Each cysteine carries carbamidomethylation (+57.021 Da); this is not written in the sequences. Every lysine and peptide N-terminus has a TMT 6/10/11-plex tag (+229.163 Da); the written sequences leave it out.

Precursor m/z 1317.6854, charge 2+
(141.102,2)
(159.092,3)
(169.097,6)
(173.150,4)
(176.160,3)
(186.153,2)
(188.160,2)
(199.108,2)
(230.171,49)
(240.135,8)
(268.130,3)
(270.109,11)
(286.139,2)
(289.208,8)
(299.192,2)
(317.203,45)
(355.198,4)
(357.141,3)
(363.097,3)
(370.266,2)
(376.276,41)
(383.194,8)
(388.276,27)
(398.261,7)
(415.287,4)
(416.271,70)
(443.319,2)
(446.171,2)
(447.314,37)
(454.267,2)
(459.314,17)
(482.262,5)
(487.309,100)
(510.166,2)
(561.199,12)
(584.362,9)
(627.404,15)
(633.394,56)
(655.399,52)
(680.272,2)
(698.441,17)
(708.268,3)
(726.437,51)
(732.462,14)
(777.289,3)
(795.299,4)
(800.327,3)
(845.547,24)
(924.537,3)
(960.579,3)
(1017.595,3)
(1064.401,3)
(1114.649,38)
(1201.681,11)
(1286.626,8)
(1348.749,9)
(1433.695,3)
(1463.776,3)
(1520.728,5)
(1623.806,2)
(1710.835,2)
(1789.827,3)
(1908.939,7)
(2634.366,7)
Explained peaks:
y1 +K 376.276
y2 +A 447.314
y3 +W 633.394
y4 +V 732.462
y5 +L 845.547
y6 +D 960.579
y7 +G 1017.595
y8 +P 1114.649
y9 +S 1201.681
y10 +F 1348.749
y11 +D 1463.776
y12 +C 1623.806
y13 +S 1710.835
y15 +PT 1908.939
b1 +S 317.203
b2 +V 416.271
b3 +A 487.309
b4 +P 584.362
b5 +A 655.399
b6 +A 726.437
b8 +PT 924.537
b11 +SCD 1286.626
b12 +F 1433.695
b13 +S 1520.728
b16 +PGD 1789.827
b2-H2O 398.261
a1 289.208
a2 388.276
a3 459.314
a5 627.404
a6 698.441
precursor 2634.366
internal AP-CO 141.102
internal AP 169.097
internal PT 199.108
internal APA 240.135
internal PTS-H2O 268.130
internal PGD 270.109
internal PTS 286.139
internal SPGD 357.141
internal SCD 363.097
internal PGDL 383.194
internal PTSC 446.171
internal PGDLV 482.262
internal SCDF 510.166
internal PTSCD 561.199
internal PTSCDF 708.268
Imm-W 159.092
intact tag 230.171
ID: SVAPAAPTSCDFSPGDLVWAK, secure, 99%
PTMs: only the fixed ones
Chemical formula: C113[13C]8H186N26[15N]2O35S
Monoisotopic mass: 2633.3565 Da
Error: -0.1 ppm
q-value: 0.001
Protein match: DNA mismatch repair protein Msh6 (MSH6, P52701)
Taxon: Homo sapiens
Neutral mass: 2633.356 Da
Order not fixed by the main ion series: P7-T8

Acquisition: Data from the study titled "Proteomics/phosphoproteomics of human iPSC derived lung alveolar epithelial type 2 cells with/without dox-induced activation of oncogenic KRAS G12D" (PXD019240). Sample source (organism): Homo sapiens. Experimental condition: strain: iPSC line with NKX2-1 GFP and SFTPC tdTomato reporters; material: iPSC-derived alveolar epithelial type 2 cells; genotype: doxycycline-inducible KRAS G12D in AAVS1; extract: whole proteome; tmt mix: doxycycline vs vehicle. Proteolysis was carried out with trypsin. Instrument | Q Exactive HF-X. Note that fragments of known charge are reported as if singly charged.